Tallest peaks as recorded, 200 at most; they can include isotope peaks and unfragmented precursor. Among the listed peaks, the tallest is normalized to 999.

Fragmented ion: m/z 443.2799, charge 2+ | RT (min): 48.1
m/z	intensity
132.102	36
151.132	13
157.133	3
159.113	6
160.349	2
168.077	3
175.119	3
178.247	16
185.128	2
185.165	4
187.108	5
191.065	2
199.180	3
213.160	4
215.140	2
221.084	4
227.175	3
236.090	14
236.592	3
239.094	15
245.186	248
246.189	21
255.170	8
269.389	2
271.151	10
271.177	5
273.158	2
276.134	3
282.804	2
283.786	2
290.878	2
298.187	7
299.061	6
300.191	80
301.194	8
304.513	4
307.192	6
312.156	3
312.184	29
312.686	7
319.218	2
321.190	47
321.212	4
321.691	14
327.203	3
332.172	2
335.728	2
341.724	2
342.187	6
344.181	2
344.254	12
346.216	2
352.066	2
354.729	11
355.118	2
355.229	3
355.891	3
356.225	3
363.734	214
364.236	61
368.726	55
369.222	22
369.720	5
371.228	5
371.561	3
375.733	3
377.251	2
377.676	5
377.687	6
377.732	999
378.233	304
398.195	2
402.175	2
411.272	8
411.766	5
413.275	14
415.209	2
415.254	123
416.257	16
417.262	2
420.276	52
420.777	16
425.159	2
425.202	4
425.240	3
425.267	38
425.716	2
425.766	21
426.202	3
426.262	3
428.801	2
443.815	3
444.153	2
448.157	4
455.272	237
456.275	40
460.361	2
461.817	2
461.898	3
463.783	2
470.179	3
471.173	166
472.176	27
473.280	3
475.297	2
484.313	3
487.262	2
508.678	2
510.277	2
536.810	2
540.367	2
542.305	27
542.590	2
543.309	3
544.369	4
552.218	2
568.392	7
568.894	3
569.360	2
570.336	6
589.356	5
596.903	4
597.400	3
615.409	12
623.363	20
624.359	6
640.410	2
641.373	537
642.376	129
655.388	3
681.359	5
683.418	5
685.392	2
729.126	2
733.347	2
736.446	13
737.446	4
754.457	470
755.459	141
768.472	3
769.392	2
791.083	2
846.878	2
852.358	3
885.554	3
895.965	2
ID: NRAISVIL
Probability correct: 99%
Error: +1.0 ppm
Explained intensity: 77%
From protein: HMG box-containing protein 1 (HBP1, O60381)
Protein positions: 461-468
Species: Homo sapiens
Order not fixed by the main ion series: N1-R2
What each peak is: 132.102 y1; 157.133 int. AI-CO; 159.113 int. SV-CO; 185.128 int. AI; 185.165 int. VI-CO; 187.108 int. SV; 213.160 int. VI; 227.175 y2-H2O; 245.186 y2; 246.189 y2 isotope; 271.151 b2; 300.191 int. ISV; 301.194 int. ISV isotope; 312.184 b6-H2O 2+; 312.686 b6-H2O 2+ isotope; 321.190 b6 2+; 321.691 b6 2+ isotope; 342.187 b3; 344.254 y3; 368.726 b7-H2O 2+; 369.222 b7-NH3 2+; 369.720 b7-NH3 2+ isotope; 371.228 int. AISV; 377.251 y7-H2O 2+; 377.732 b7 2+; 378.233 b7 2+ isotope; 413.275 y4-H2O; 455.272 b4; 456.275 b4 isotope; 542.305 b5; 543.309 b5 isotope; 544.369 y5; 615.409 y6; 623.363 b6-H2O; 641.373 b6; 642.376 b6 isotope; 736.446 b7-H2O; 737.446 b7-H2O isotope; 754.457 b7; 755.459 b7 isotope; 885.554 precursor

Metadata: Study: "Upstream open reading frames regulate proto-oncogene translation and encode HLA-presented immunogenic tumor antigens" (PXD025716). The sample under study is from Homo sapiens. Conditions of this sample: material: CD34-enriched hematopoietic progenitor cells from mobilized blood; clinical group: benign (no hematological malignancy); extract: HLA class I peptides (W6/32 immunoaffinity); method: nano-LC-MS/MS, Orbitrap Fusion Lumos, CID, positive. No protease was added before measurement. Acquired with CID fragmentation.